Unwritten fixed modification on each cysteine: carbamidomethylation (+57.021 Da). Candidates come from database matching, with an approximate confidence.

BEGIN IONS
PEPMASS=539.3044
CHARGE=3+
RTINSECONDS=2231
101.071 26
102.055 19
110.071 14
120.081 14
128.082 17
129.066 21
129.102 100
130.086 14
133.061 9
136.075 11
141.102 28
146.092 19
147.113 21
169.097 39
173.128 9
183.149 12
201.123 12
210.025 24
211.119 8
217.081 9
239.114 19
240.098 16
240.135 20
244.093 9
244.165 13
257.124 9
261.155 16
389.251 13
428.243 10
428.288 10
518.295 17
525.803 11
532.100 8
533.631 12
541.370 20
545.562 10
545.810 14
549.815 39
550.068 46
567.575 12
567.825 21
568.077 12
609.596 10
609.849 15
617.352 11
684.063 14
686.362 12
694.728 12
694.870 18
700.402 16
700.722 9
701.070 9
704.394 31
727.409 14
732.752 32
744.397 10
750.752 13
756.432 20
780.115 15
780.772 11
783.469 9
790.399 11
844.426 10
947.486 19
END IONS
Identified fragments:
mz,ion
147.113,y1
261.155,y2
389.251,y3
518.295,y4
617.352,y5
704.394,y6
947.486,y8
694.870,y12²⁺
744.397,y13²⁺
428.288,b4
541.370,b5
783.469,b7
549.815,b10²⁺
129.102,y1-H2O
130.086,y1-NH3
686.362,y12-NH3²⁺
533.631,precursor-NH3³⁺
101.071,imm(Q)
102.055,imm(E)
Best match: KVSLLQNESVEKNK (0.99)
Mods: none
Calculated monoisotopic mass: 1614.8941 Da
Mass error: -1.7 ppm
Share of listed intensity explained: 38%
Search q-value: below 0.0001
From protein: TNF receptor-associated factor 3 (TRAF3, Q13114)
Location: 273-286
Residues whose order the peaks leave open: S3-L4

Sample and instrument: Sample from Homo sapiens. Experimental condition: material: brain; extract: sarkosyl-insoluble fraction; clinical group: Parkinson's disease; method: label-free LC-MS/MS, Q Exactive Plus. Peptides were generated by digestion with trypsin. Fragmentation by HCD.